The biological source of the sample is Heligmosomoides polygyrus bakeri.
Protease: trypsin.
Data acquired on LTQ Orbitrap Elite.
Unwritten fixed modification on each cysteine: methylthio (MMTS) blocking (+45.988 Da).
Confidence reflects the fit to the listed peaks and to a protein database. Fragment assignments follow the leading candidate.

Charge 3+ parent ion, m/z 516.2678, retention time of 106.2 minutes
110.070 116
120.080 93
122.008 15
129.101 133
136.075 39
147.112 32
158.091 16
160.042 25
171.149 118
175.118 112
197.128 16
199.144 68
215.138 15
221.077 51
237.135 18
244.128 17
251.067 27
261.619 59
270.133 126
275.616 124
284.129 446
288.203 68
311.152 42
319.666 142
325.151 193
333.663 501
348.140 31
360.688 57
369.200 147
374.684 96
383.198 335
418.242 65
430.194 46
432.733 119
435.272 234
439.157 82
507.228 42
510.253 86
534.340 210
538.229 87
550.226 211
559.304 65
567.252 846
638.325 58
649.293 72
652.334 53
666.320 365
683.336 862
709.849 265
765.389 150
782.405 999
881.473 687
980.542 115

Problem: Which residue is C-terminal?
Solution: It is arginine (R).

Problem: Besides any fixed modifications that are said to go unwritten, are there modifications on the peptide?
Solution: No reportable modification.

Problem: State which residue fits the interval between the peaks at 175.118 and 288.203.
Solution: Gap: 113.085 | Match: leucine or isoleucine (L/I) | Residue mass: 113.084

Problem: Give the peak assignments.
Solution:
m/z 175.12: y1 +R
m/z 288.20: y2 +L
m/z 435.27: y3 +F
m/z 534.34: y4 +V
m/z 683.34: y5 +C
m/z 782.41: y6 +V
m/z 881.47: y7 +V
m/z 980.54: y8 +V
m/z 559.30: y9++ +H
m/z 652.33: y11++ +GE
m/z 709.85: y12++ +D
m/z 244.13: b2 +KD
m/z 430.19: b4 +GE
m/z 567.25: b5 +H
m/z 284.13: b5++
m/z 666.32: b6 +V
m/z 333.66: b6++
m/z 765.39: b7 +V
m/z 383.20: b7++
m/z 432.73: b8++ +V
m/z 507.23: b9++ +C
m/z 158.09: y1-NH3
m/z 418.24: y3-NH3
m/z 550.23: b5-NH3
m/z 275.62: b5-NH3++
m/z 649.29: b6-NH3
m/z 325.15: b6-NH3++
m/z 374.68: b7-NH3++
m/z 638.33: a6
m/z 171.15: VV-CO internal
m/z 199.14: VV internal
m/z 237.14: HV internal
m/z 348.14: VVC internal
m/z 439.16: DGEH internal
m/z 110.07: imm. H
m/z 120.08: imm. F

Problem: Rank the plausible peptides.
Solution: KDGEHVVVCVFLR, almost certain